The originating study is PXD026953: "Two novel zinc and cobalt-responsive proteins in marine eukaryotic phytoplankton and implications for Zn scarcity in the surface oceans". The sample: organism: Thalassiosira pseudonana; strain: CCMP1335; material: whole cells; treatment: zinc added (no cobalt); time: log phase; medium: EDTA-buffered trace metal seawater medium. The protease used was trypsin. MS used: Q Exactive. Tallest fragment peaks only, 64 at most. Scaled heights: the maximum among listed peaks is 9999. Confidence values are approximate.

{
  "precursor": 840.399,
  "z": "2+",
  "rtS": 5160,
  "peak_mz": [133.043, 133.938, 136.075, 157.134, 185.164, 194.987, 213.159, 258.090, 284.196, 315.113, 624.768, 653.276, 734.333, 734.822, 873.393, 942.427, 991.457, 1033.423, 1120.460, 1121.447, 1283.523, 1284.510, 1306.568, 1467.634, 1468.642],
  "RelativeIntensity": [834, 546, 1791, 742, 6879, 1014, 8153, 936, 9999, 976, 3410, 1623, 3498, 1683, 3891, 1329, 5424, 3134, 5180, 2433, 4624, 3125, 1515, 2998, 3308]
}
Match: IVAIYSC(cam)PEGGAEGEK
Confidence: high, 90%
Formula: C72H114N18O26S
Matched intensity: 70%
Bonds covered: 6 of 15
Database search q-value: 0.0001
Source protein: Spermidine synthase (THAPSDRAFT_21371, B8BUZ5)
Location: 590-605
Measured neutral mass: 1678.783 Da
Annotation: b(3) (284.196) | b(2) (213.159) | a(2) (185.164) | y(11) (1120.460) | y(12) (1283.523) | y(9) (873.393) | y(14) 2+ (734.333) | y(14) M+1 (1468.642) | y(10) (1033.423) | y(14) (1467.634) | imm. Y (136.075) | int. C(cam)P (258.090) | imm. C(cam) (133.043)